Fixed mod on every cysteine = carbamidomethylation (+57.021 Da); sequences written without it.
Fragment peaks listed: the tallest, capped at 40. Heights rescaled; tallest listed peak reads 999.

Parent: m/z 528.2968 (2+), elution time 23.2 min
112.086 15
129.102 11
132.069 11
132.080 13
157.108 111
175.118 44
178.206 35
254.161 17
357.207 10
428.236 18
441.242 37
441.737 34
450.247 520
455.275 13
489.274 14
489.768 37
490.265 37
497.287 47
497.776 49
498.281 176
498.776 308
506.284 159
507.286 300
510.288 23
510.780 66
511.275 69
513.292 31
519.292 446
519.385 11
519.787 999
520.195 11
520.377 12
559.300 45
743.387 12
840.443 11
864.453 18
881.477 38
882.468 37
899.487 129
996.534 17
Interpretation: RPSRPTWR
Certainty: strong
Formula: C46H74N18O11; Calculated mass: 1054.5784 Da; Error: +0.6 ppm; Explained intensity: 62%; Cleavages seen: 4 of 7; Precursor neutral mass: 1054.579 Da; Order not shown by the fragments: S3-R4, P5-W7
Assignments:
112.086 imm. R-NH3
157.108 y1-H2O
175.118 y1
254.161 b2
441.242 b7^2
441.737 y7-NH3^2
450.247 y7^2
519.292 parent-H2O^2
519.787 parent-NH3^2
559.300 y4
864.453 b7-NH3
881.477 b7
882.468 y7-NH3
899.487 y7

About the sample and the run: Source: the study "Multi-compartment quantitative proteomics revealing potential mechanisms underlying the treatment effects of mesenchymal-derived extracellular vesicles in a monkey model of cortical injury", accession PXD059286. Origin (species): Macaca mulatta. Experimental condition: material: depleted plasma; health: cortical injury of primary motor cortex; time: 14 days after injury (before second infusion). Proteins were proteolysed with trypsin. MS/MS on Orbitrap Fusion Lumos, fragmentation by HCD.